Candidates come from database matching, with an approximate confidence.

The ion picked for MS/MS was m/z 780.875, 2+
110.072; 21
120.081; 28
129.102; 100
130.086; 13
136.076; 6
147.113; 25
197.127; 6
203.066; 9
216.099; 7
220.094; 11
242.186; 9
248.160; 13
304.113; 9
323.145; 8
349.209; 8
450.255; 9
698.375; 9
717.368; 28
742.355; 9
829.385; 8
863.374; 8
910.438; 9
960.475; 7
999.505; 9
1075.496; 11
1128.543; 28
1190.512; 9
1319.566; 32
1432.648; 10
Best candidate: KLEDDFDTFTTTK
Match confidence: 99%
Close rivals: -
Mods: none; Elemental formula: C69H105N15O26; Backbone bonds with an ion: 10 of 12; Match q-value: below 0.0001; Neutral mass: 1559.735 Da; Residues whose order the peaks leave open: F6-D7, T8-F9
What each peak is: y1 (147.113), y2 (248.160), y3 (349.209), y4 (450.255), y6 (698.375), y8 (960.475), y9 (1075.496), y10 (1190.512), y11 (1319.566), y12 (1432.648), b2 (242.186), b7 (863.374), y1-H2O (129.102), y1-NH3 (130.086), imm F (120.081)

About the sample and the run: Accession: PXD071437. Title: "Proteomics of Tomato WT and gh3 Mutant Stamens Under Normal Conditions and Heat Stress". Material from Solanum lycopersicum was analysed. Sample details: strain: Micro-Tom; material: stamens from 10 mm floral buds. Digestion enzyme: trypsin. What were the spectra measured on? Q Exactive.